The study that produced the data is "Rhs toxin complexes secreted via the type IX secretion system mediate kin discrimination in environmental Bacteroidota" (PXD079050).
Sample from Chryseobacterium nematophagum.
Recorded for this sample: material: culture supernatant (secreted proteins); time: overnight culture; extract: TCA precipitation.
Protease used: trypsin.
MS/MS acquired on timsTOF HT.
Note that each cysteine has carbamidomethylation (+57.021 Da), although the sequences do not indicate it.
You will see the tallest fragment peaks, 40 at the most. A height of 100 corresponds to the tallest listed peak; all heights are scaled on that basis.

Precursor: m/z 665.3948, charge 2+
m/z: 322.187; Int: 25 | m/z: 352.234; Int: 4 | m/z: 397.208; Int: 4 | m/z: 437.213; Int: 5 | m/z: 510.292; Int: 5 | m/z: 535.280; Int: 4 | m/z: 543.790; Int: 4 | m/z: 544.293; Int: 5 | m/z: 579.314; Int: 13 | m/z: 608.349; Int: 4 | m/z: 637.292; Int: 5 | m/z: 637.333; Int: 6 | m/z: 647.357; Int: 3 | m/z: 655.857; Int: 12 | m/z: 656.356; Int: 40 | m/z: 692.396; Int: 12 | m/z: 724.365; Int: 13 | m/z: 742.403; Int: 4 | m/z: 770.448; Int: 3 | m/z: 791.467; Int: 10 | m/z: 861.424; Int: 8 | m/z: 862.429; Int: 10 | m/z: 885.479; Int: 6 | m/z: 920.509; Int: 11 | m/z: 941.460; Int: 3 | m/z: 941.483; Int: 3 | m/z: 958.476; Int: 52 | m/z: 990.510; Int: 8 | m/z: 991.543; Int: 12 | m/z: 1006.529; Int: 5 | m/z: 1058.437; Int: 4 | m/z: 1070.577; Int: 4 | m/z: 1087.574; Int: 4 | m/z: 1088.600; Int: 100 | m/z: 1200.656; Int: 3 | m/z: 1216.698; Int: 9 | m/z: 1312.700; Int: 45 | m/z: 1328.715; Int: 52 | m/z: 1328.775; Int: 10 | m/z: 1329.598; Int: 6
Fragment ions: 579.314 (y(5)), 692.396 (y(6) +L), 791.467 (y(7) +V), 920.509 (y(8) +E), 991.543 (y(9) +A), 1088.600 (y(10) +P), 1216.698 (y(11) +K), 397.208 (internal PAEV), 510.292 (internal PAEVL)
Likeliest peptide: LKPAEVLFLDGK, 0.99
Calculated mass: 1328.7704 Da
Precursor mass error: +3.5 ppm
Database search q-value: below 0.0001
Protein: Diaminopimelate decarboxylase (lysA, A0A3M7TKQ9)
Residues: 368-379
Organism: Chryseobacterium nematophagum
Observed mass: 1328.775 Da